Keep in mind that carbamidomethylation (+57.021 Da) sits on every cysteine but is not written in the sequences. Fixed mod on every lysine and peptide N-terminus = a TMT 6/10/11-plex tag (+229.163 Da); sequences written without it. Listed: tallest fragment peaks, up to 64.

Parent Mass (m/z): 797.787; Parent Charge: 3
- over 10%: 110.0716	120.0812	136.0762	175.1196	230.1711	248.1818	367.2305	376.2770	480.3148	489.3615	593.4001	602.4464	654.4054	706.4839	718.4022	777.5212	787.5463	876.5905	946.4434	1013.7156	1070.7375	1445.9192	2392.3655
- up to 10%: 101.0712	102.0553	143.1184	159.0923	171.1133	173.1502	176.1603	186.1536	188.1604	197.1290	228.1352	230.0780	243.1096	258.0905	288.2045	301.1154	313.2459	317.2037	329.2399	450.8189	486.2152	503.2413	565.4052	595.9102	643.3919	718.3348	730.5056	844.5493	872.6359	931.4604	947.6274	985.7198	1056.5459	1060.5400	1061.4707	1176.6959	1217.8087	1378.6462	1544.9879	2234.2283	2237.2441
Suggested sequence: SLKLLGFLDVENTPCAR
Match confidence: 0.99
Molecular formula: C101[13C]8H181N25[15N]2O30S | Theoretical neutral mass: 2390.3397 Da | Explained intensity: 29% | Bond coverage: 12 of 16 | Organism: Homo sapiens | Measured neutral mass: 2390.339 Da
Peaks accounted for: 102.0553 (imm(E)), 120.0812 (imm(F)), 175.1196 (y1), 230.1711 (intact tag), 317.2037 (b1), 450.8189 (b4++), 486.2152 (y4-NH3), 503.2413 (y4), 718.3348 (y6), 787.5463 (b3), 946.4434 (y8), 985.7198 (a5), 1013.7156 (b5), 1061.4707 (y9), 1070.7375 (b6), 1217.8087 (b7), 1378.6462 (y12), 1445.9192 (b9), 1544.9879 (b10)

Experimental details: Biological source: Homo sapiens. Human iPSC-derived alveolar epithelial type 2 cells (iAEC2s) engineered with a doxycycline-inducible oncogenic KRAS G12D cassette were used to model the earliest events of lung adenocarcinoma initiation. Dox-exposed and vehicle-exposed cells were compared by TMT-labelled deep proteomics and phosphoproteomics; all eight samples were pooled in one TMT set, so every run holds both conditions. Experimental condition: strain: iPSC line with NKX2-1 GFP and SFTPC tdTomato reporters; material: iPSC-derived alveolar epithelial type 2 cells; genotype: doxycycline-inducible KRAS G12D in AAVS1; extract: whole proteome; tmt mix: doxycycline vs vehicle. Digestion protease: trypsin. Data were collected on Q Exactive HF-X. Fragment m/z values are singly charged equivalents where a charge could be assigned, and as recorded otherwise.